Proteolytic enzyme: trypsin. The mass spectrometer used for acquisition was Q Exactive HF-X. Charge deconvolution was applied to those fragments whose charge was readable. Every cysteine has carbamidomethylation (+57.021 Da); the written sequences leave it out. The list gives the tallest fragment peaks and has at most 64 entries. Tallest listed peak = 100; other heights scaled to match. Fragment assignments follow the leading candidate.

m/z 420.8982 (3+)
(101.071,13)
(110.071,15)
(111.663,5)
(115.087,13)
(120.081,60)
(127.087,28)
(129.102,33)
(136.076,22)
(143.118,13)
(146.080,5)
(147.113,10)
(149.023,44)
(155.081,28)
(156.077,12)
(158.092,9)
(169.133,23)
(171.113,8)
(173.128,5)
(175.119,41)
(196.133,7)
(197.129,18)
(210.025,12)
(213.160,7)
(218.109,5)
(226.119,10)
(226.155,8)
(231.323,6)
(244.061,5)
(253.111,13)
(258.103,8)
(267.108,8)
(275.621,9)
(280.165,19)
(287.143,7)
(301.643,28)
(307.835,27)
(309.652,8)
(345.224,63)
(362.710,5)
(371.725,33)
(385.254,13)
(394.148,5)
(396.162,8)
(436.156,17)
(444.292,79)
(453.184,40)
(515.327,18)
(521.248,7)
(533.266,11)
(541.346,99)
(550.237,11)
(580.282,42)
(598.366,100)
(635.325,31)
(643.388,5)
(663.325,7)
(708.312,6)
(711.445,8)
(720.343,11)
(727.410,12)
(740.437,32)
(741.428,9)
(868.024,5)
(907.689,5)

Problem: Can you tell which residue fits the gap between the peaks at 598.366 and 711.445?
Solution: The separation is 113.079, consistent with leucine or isoleucine (L/I) at residue mass 113.084.

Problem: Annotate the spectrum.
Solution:
175.12 → y1 +R
345.22 → y3 +GL
444.29 → y4 +V
541.35 → y5 +P
598.37 → y6 +G
711.45 → y7 +I
396.16 → b4
453.18 → b5 +G
550.24 → b6 +P
275.62 → b6++
663.33 → b7 +I
720.34 → b8 +G
158.09 → y1-NH3
436.16 → b5-NH3
267.11 → b6-NH3++
635.33 → a7
127.09 → internal GP-CO
143.12 → internal IG-CO
155.08 → internal GP
169.13 → internal PV-CO
171.11 → internal IG
197.13 → internal PV
110.07 → Imm-H

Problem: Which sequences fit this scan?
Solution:
- SGHNGPIGPVGLR (prob. 99%)

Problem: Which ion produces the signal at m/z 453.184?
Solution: m/z: 453.184 | Ion: b5 | Description: the first 5 residues (SGHNG), charge 1+

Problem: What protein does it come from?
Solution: Fibrillar collagen NC1 domain-containing protein (XELAEV_18032976mg, A0A974HDI8), residues 1076 to 1088; it is shared, with other genes numbering 1.